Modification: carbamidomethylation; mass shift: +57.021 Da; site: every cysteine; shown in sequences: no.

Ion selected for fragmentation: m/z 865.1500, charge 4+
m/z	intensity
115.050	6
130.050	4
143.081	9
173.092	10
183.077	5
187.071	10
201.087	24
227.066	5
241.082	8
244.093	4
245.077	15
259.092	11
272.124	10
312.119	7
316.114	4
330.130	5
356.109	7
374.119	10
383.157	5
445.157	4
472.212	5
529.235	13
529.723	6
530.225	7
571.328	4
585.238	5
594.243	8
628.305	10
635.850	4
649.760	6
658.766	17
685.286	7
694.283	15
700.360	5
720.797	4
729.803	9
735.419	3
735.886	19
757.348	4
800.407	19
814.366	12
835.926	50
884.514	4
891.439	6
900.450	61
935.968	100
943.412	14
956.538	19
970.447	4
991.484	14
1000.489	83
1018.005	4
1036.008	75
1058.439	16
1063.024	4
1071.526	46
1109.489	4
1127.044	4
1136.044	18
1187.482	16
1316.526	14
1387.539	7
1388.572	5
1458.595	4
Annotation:
y10++	571.33
y11++ +E	635.85
y13++ +AE	735.89
y14++ +E	800.41
y15++ +A	835.93
y16++ +E	900.45
y17++ +A	935.97
y18++ +E	1000.49
y19++ +A	1036.01
y20++ +A	1071.53
y21++ +E	1136.04
b2 +GG	115.05
b3 +E	244.09
b5 +ER	529.24
b6 +V	628.31
b8 +GE	814.37
b9 +E	943.41
b9++	472.21
b10 +D	1058.44
b10++	529.72
b11 +E	1187.48
b11++	594.24
b12 +E	1316.53
b12++	658.77
b13++ +A	694.28
b14 +A	1458.60
b14++	729.80
b31+++	1109.49
y16-H2O++	891.44
y18-H2O++	991.48
y21-H2O++	1127.04
b11-H2O++	585.24
b12-H2O++	649.76
b13-H2O++	685.29
b14-H2O++	720.80
internal AA	143.08
internal EA-CO	173.09
internal EA-H2O	183.08
internal GE	187.07
internal EA	201.09
internal ED-H2O	227.07
internal EE-H2O	241.08
internal ED	245.08
internal EE	259.09
internal EAA	272.12
internal EEA-H2O	312.12
internal GEE	316.11
internal EEA	330.13
internal EED-H2O	356.11
internal EED	374.12
internal DEEA	445.16
b10++ iso1	530.23
Peptide call: GGEERVGEEDEEAAEAEAEAEEAERARQNALL
Conf.: almost certain
Other candidates: none in contention
Formula: C138H221N43O61
Monoisotopic mass: 3456.5513 Da
Explained intensity: 93%
Cleavages seen: 19 of 31
Source protein: Neurosecretory protein VGF (VGF, O15240)
Residues: 373-404
Organism: Homo sapiens
Precursor neutral mass: 3456.571 Da

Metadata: This one is from Homo sapiens. Dissociation method: HCD.